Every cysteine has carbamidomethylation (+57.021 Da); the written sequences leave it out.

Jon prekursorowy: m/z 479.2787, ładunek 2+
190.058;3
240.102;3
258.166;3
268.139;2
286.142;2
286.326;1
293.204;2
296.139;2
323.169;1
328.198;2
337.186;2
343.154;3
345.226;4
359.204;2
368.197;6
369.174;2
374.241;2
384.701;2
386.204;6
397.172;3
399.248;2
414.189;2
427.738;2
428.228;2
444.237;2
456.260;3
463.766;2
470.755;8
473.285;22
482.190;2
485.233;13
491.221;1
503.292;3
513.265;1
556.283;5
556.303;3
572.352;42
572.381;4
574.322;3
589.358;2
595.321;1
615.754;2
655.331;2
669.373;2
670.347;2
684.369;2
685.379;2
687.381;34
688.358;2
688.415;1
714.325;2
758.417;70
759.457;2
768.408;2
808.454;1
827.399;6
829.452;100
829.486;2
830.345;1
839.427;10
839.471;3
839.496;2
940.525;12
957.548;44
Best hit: KAADVQAVR
Match confidence: 99%
Alternatives: none
Calculated monoisotopic mass: 956.5403 Da
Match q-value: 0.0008
Fragment ions: 286.14 (int(ADV)) | 328.20 (y3-NH3) | 345.23 (y3) | 368.20 (b4-H2O) | 369.17 (b4-NH3) | 386.20 (b4) | 456.26 (y4-NH3) | 473.29 (y4) | 572.35 (y5) | 595.32 (b6-H2O) | 669.37 (y6-H2O) | 670.35 (y6-NH3) | 684.37 (b7) | 687.38 (y6) | 758.42 (y7) | 829.45 (y8) | 957.55 (p)

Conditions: The study characterises the host–parasite interface between Ligula intestinalis plerocercoids and their fish host, the common bream. Proteomes of tegumental washes from the parasite surface and of body cavity washes from infected and uninfected bream were compared, with each sample run in duplicate. The sample: extract: PBS wash with protease inhibitors. The digest was prepared with trypsin. Acquisition was done on timsTOF Pro.